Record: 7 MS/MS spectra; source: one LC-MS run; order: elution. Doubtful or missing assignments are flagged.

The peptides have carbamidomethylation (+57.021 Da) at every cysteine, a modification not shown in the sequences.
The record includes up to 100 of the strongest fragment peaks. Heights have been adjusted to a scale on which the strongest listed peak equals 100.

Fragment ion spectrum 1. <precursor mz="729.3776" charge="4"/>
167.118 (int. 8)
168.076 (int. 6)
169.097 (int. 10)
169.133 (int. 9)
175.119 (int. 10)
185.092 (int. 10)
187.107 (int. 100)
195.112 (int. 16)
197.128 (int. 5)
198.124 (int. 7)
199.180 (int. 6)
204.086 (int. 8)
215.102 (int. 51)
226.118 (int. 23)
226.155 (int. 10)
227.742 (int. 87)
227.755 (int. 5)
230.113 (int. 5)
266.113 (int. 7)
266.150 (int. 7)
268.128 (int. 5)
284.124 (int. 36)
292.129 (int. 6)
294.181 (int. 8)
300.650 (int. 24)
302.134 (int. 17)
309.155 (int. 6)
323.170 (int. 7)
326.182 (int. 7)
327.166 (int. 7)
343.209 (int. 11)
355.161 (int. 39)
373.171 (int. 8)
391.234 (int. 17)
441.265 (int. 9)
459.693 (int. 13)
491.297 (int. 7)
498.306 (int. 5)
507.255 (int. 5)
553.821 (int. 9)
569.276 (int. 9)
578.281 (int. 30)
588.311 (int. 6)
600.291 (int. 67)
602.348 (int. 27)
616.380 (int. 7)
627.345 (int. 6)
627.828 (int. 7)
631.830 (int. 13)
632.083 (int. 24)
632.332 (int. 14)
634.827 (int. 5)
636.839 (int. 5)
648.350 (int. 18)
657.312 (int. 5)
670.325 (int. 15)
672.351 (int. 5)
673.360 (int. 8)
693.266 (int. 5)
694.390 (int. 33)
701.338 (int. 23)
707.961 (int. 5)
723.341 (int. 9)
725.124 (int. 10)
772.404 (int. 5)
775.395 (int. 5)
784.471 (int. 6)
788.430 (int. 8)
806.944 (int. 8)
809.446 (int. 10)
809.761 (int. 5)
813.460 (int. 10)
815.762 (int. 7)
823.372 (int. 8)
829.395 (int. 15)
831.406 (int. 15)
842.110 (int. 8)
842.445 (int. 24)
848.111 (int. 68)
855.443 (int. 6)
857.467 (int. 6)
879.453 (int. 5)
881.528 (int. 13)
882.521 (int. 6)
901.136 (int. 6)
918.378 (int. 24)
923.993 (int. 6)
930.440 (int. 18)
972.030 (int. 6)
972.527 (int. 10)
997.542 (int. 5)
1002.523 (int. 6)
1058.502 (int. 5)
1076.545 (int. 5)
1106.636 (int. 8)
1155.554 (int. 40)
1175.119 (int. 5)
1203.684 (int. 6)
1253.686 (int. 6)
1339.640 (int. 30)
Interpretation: DVSAPPPVPKPPAPPQPSPQTQTPCPAR (0.99)
Elemental formula: C129H204N36O39S; Precursor error: +0.2 ppm; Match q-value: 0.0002; Order not fixed by the main ion series: D1-V2, P6-V8, P9-A13, P14-Q16, P17-S18, P24-C25, P26-A27
Peak annotations:
* 167.118 = internal-PP-28
* 169.097 = internal-AP
* 169.133 = internal-PV-28
* 175.119 = y1
* 185.092 = internal-PS
* 187.107 = a2
* 195.112 = internal-PP
* 197.128 = internal-PV
* 198.124 = internal-PQ-28
* 215.102 = b2
* 226.118 = internal-PQ
* 226.155 = internal-PK
* 230.113 = internal-QT
* 266.150 = internal-APP
* 284.124 = b3-18
* 294.181 = internal-PPV
* 300.650 = y5^2+
* 302.134 = b3
* 309.155 = internal-PQT-18
* 323.170 = internal-PPQ
* 326.182 = y3-17
* 327.166 = internal-PQT
* 343.209 = y3
* 355.161 = b4-18
* 373.171 = b4
* 391.234 = internal-PPPV
* 491.297 = internal-PKPPA
* 507.255 = internal-PPQPS
* 569.276 = y10-18^2+
* 578.281 = y10^2+
* 588.311 = internal-PPAPPQ
* 600.291 = y5
* 616.380 = internal-PPPVPK
* 627.345 = b13^2+
* 670.325 = y12^2+
* 701.338 = y6
* 725.124 = precursor-17^4+
* 788.430 = b16^2+
* 815.762 = y23^3+
* 829.395 = y7
* 831.406 = y15^2+
* 842.445 = b9-18
* 848.111 = y24^3+
* 930.440 = y8
* 1058.502 = y9
* 1076.545 = y20^2+
* 1155.554 = y10
* 1253.686 = b13
* 1339.640 = y12
Likely interfering peptide: ILQEYQVQYTPQGDSDDGK [z=3] - y7 693.266, b6 775.395, y9 918.378, b8 1002.523

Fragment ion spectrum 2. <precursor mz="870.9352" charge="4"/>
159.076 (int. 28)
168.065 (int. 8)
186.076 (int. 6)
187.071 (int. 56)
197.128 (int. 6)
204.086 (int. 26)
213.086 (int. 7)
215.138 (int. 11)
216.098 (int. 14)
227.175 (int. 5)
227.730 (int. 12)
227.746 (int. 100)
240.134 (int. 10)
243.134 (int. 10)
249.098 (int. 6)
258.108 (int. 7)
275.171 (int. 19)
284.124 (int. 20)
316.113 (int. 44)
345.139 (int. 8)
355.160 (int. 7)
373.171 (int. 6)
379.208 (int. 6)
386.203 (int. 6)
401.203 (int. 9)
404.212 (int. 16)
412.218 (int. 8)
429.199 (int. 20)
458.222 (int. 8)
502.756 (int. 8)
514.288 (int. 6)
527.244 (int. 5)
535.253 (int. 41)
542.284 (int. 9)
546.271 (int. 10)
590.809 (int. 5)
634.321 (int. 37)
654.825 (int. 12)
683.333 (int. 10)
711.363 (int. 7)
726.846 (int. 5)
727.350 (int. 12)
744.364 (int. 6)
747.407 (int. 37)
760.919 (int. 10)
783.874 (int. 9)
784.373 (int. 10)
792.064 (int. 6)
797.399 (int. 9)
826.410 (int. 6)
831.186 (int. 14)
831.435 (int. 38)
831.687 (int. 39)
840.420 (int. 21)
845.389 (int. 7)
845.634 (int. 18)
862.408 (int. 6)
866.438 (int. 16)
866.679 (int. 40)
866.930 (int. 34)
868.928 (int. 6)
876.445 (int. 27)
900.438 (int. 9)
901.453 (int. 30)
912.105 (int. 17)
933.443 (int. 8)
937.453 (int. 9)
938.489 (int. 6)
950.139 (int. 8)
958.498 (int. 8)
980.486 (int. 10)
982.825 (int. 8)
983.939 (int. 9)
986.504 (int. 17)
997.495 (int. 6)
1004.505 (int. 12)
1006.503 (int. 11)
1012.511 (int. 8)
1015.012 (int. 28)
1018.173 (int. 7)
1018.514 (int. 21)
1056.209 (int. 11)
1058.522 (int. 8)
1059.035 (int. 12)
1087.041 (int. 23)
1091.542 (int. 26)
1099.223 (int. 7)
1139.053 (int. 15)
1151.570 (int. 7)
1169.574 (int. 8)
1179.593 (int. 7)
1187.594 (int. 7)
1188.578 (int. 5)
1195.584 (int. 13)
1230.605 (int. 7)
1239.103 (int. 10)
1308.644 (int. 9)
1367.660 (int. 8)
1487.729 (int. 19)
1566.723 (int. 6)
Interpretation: GEEILIQHSTAEGSGGLGEKPDALSQELVMEGAK (0.99)
Elemental formula: C147H242N40O55S; Precursor error: +0.8 ppm; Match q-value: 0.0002; Order not fixed by the main ion series: G1-E2, I6-A11, P21-A23, G32-K34
Peak annotations:
* 159.076 = a2
* 187.071 = b2
* 213.086 = internal-PD
* 215.138 = internal-EI-28
* 216.098 = internal-SQ
* 227.175 = internal-IL
* 243.134 = internal-EI
* 258.108 = internal-QE
* 275.171 = y3
* 284.124 = internal-PDA
* 316.113 = b3
* 345.139 = internal-SQE
* 379.208 = internal-IQH
* 386.203 = y4-18
* 401.203 = a4
* 404.212 = y4
* 412.218 = internal-GEKP
* 429.199 = b4
* 458.222 = internal-LSQE
* 502.756 = y9^2+
* 514.288 = a5
* 535.253 = y5
* 542.284 = b5
* 546.271 = y10^2+
* 634.321 = y6
* 654.825 = b12^2+
* 683.333 = b13^2+
* 726.846 = b14^2+
* 744.364 = y14^2+
* 747.407 = y7
* 783.874 = b16^2+
* 784.373 = b16^2+ isotope
* 797.399 = b24^3+
* 826.410 = b25^3+
* 840.420 = b17^2+
* 866.438 = precursor-18^4+
* 866.679 = precursor-17^4+
* 866.930 = precursor-17^4+ isotope
* 868.928 = b18^2+
* 876.445 = y8
* 901.453 = y17^2+
* 912.105 = b27^3+
* 933.443 = b19^2+
* 980.486 = y29^3+
* 982.825 = b29^3+
* 986.504 = y19^2+
* 997.495 = b20^2+
* 1004.505 = y9
* 1006.503 = y20-17^2+
* 1015.012 = y20^2+
* 1018.173 = y30^3+
* 1018.514 = y30^3+ isotope
* 1058.522 = y21^2+
* 1087.041 = y22^2+
* 1091.542 = y10
* 1139.053 = b23^2+
* 1151.570 = y23^2+
* 1179.593 = b11
* 1187.594 = y11-17
* 1195.584 = b24^2+
* 1230.605 = b25-17^2+
* 1239.103 = b25^2+
* 1308.644 = b12
* 1367.660 = b27^2+
* 1487.729 = y14
* 1566.723 = b16

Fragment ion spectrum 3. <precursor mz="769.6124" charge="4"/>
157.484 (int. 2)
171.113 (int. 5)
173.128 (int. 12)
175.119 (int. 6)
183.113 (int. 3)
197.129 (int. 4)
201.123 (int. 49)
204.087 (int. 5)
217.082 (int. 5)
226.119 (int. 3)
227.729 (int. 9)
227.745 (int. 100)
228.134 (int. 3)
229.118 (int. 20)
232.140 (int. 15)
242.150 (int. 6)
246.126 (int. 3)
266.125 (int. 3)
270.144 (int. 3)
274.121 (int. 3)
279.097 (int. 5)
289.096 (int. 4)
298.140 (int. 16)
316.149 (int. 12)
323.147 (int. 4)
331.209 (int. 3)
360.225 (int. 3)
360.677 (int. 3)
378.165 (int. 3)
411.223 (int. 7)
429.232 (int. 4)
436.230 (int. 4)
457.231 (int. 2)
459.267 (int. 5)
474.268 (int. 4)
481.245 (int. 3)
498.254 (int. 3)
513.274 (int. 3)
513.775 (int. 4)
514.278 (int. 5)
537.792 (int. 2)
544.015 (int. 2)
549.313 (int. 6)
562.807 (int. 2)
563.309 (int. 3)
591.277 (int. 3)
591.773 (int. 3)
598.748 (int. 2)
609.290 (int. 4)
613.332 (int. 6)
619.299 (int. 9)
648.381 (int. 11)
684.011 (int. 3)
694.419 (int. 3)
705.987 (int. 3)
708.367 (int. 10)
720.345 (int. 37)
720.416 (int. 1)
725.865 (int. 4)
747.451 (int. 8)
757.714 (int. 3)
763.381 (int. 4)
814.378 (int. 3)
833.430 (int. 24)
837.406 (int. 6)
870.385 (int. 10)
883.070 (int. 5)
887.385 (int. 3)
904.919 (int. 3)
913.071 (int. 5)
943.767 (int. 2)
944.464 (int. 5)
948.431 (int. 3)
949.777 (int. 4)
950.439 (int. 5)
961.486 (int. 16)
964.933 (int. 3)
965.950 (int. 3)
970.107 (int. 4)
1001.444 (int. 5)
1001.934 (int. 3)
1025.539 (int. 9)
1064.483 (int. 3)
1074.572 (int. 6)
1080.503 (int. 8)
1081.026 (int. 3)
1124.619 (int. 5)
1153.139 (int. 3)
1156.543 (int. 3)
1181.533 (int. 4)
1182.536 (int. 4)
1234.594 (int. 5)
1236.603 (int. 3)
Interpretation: DLSLSEGDVHTLGCGTAQCLQITCQVGR (0.99)
Elemental formula: C124H207N39O46S3; Precursor error: -0.5 ppm; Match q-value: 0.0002; Order not fixed by the main ion series: D1-L2, S5-V9, H10-L12, G13-Q18
Peak annotations:
* 171.113 = internal-LG
* 175.119 = y1
* 201.123 = a2
* 217.082 = internal-SE
* 228.134 = internal-QV
* 229.118 = b2
* 232.140 = y2
* 242.150 = internal-LQ
* 246.126 = internal-CL-28
* 274.121 = internal-CL
* 289.096 = internal-QC
* 298.140 = b3-18
* 316.149 = b3
* 331.209 = y3
* 360.677 = y6^2+
* 411.223 = b4-18
* 429.232 = b4
* 459.267 = y4
* 481.245 = y8^2+
* 498.254 = b5-18
* 537.792 = y9^2+
* 609.290 = y10-17^2+
* 619.299 = y5
* 720.345 = y6
* 833.430 = y7
* 883.070 = y24^3+
* 904.919 = y16^2+
* 944.464 = y8-17
* 949.777 = y26^3+
* 961.486 = y8
* 1001.444 = b19^2+
* 1074.572 = y9
* 1080.503 = y19^2+
* 1234.594 = y10
Likely interfering peptide: GAHGIIVVYDVTDQESFNNVK [z=3] - b3 266.125, b4 323.147, y3 360.225, b5 436.230, y4 474.268, b6 549.313, b7 648.381, y6 708.367, b8 747.451, y7 837.406, b10 1025.539

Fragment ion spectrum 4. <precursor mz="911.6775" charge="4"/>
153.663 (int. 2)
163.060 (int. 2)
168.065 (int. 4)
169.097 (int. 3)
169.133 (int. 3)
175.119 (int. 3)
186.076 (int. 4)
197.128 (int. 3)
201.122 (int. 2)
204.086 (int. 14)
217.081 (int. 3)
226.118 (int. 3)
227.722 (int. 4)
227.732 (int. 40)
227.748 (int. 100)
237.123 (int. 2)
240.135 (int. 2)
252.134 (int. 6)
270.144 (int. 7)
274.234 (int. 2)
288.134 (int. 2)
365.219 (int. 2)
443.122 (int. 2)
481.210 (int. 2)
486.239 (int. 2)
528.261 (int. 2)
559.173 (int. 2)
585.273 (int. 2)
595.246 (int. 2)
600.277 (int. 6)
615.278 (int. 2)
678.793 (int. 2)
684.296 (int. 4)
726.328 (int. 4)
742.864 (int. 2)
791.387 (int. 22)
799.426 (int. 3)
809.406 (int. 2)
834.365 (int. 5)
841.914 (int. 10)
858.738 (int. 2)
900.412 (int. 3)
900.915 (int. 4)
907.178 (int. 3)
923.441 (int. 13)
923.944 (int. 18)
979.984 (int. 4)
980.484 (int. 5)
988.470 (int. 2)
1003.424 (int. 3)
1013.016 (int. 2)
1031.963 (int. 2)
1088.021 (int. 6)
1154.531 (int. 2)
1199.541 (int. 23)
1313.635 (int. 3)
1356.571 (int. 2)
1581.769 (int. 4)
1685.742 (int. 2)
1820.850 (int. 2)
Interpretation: ASFSYGALENNDSISEIYTPATLPVMQEEHSSR (0.90)
Elemental formula: C157H239N41O57S; Precursor error: +0.7 ppm; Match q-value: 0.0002; Order not fixed by the main ion series: A1-A7, L8-S13, S15-E16, A21-L23, P24-V25, M26-E28, H30-S32
Peak annotations:
* 175.119 = y1
* 252.134 = internal-TPA-18
* 270.144 = internal-TPA
* 288.134 = b3-18
* 486.239 = y4
* 585.273 = internal-PVMQE
* 595.246 = b6-18
* 600.277 = y10^2+
* 615.278 = y5
* 684.296 = b7
* 742.864 = y13^2+
* 791.387 = y14^2+
* 841.914 = y15^2+
* 907.178 = precursor-18^4+
* 923.441 = y16^2+
* 923.944 = y16^2+ isotope
* 979.984 = y17^2+
* 980.484 = y17^2+ isotope
* 1003.424 = y8
* 1088.021 = y19^2+
* 1199.541 = y10
* 1356.571 = b13
* 1581.769 = y14
* 1685.742 = b16

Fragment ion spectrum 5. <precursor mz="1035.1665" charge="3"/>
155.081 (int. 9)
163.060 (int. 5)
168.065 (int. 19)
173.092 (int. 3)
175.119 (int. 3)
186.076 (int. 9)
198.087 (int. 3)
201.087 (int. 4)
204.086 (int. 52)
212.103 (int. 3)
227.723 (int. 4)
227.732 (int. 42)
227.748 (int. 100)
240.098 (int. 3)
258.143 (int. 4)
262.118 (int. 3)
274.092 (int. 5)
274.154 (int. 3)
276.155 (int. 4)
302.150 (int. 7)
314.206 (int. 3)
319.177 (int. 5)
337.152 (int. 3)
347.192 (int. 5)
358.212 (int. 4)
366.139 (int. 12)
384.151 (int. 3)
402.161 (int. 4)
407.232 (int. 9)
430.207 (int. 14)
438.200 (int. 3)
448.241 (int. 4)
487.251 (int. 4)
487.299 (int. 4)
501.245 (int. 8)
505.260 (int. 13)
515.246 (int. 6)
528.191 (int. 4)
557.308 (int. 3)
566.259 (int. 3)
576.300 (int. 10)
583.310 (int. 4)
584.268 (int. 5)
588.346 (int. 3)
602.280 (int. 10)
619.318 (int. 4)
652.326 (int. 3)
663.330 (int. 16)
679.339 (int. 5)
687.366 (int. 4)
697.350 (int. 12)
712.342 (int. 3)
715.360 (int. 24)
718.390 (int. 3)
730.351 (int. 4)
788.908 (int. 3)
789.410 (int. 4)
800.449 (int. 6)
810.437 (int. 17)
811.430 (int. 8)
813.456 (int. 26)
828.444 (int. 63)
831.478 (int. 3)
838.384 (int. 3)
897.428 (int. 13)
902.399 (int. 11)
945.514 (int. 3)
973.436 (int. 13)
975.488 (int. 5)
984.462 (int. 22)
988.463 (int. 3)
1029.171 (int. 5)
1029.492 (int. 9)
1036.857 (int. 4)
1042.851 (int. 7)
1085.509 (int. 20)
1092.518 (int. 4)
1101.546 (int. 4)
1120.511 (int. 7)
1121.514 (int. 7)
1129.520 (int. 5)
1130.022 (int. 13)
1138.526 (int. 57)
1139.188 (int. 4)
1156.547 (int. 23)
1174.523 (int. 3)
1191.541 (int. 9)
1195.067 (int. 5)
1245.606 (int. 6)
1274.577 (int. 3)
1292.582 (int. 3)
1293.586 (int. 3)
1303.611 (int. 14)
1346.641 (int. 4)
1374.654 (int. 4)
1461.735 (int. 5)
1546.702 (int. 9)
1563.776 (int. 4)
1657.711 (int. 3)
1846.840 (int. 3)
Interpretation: LGGSAESLIPGFQATQGDAFATSSFSAGTAEK (0.99)
Elemental formula: C135H207N35O49; Precursor error: -0.2 ppm; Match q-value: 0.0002; Order not fixed by the main ion series: L1-E6, P10-Q13, A14-Q16, G17-D18, S24-F25, E31-K32
Peak annotations:
* 155.081 = internal-PG
* 173.092 = internal-AT
* 201.087 = internal-AE
* 258.143 = y2-18
* 276.155 = y2
* 302.150 = internal-PGF
* 314.206 = internal-SLI
* 347.192 = y3
* 402.161 = internal-TQGD
* 430.207 = internal-PGFQ
* 448.241 = y4
* 487.251 = y5-18
* 501.245 = internal-PGFQA
* 505.260 = y5
* 515.246 = b6
* 576.300 = y6
* 584.268 = b7-18
* 602.280 = b7
* 663.330 = y7
* 687.366 = a8
* 697.350 = b8-18
* 715.360 = b8
* 800.449 = a9
* 810.437 = b9-18
* 828.444 = b9
* 897.428 = y9
* 984.462 = y10
* 1029.171 = precursor-18^3+
* 1029.492 = precursor-17^3+
* 1085.509 = y11
* 1129.520 = y23-18^2+
* 1130.022 = y23-17^2+
* 1138.526 = y23^2+
* 1156.547 = y12
* 1195.067 = y24^2+
* 1303.611 = y13
* 1374.654 = y14
* 1546.702 = y16
* 1846.840 = y19

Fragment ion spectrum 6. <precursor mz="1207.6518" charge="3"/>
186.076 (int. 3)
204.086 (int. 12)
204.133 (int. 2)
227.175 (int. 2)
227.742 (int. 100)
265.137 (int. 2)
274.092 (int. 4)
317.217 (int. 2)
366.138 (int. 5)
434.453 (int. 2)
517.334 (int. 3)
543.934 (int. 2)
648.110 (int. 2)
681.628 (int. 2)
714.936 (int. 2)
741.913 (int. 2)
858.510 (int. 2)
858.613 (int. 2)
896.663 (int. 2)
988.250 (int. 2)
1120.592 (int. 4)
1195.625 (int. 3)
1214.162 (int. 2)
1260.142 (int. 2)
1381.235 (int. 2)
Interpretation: LIAPVADDETAVPNNKITVVGVGQVGMACAISILGK (0.60)
Peak annotations:
* 204.133 = y2
* 227.175 = b2
* 317.217 = y3
* 517.334 = y5
* 1120.592 = y11
* 1195.625 = b12

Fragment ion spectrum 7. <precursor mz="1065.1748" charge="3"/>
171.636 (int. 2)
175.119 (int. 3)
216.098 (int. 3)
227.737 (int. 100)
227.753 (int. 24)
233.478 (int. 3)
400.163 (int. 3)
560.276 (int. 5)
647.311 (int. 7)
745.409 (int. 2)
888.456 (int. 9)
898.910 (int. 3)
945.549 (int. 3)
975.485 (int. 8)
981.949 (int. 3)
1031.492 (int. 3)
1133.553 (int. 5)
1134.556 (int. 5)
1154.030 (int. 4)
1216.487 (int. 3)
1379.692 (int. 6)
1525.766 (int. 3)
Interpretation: CAPAVDGDSQSQGLIDSIFVSASGALSQQER (0.90)
Elemental formula: C132H213N39O51S; Precursor error: +1.0 ppm; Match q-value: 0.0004; Order not fixed by the main ion series: C1-A4, V5-Q12, G13-I18, F19-V20, S21-A22, G24-L26, Q28-E30
Peak annotations:
* 175.119 = y1
* 216.098 = internal-ASG
* 400.163 = b4
* 560.276 = y4
* 647.311 = y5
* 888.456 = y8
* 975.485 = y9
* 1133.553 = y11
* 1134.556 = y11 isotope
* 1216.487 = b12
* 1379.692 = y13

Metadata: Protease for the digest: trypsin. Acquired with HCD fragmentation.